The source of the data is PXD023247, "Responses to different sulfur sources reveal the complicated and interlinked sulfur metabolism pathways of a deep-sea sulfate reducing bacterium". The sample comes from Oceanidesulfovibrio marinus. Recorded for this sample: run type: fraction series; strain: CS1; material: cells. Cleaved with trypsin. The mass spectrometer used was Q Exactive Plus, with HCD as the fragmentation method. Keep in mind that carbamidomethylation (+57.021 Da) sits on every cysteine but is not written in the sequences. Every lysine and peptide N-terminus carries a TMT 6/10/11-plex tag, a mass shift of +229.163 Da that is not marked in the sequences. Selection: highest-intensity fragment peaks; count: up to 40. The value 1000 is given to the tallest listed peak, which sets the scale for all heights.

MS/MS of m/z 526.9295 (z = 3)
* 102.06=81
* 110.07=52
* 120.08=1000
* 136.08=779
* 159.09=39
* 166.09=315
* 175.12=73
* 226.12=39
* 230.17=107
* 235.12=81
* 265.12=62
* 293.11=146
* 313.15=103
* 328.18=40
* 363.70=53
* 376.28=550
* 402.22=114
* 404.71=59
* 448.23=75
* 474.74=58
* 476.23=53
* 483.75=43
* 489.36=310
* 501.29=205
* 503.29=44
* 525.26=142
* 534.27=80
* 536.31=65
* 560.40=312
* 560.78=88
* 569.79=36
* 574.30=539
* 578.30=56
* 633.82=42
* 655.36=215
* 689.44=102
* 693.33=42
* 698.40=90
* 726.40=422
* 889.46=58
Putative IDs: {"TQDPHSATAQFF": 0.99}
Modified residues: only the fixed ones
Formula: C68[13C]4H104N17[15N]O22
Theoretical neutral mass: 1577.7677 Da
Cleavages seen: 8 of 11
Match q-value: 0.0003
Source protein: Peptidyl-prolyl cis-trans isomerase (DQK91_13700, A0A6P1ZFC3)
Position in protein: 88-99
Termini: one end was not made by the enzyme
Peak identities:
imm F: 120.08
b3: 574.30
y1: 166.09
b8-H2O++: 525.26
cleaved tag: 230.17
y2: 313.15
b9-H2O++: 560.78
b8++: 534.27
b6++: 448.23
b5++: 404.71
b7-H2O++: 474.74
imm H: 110.07
b7++: 483.75
b10++: 633.82
b9++: 569.79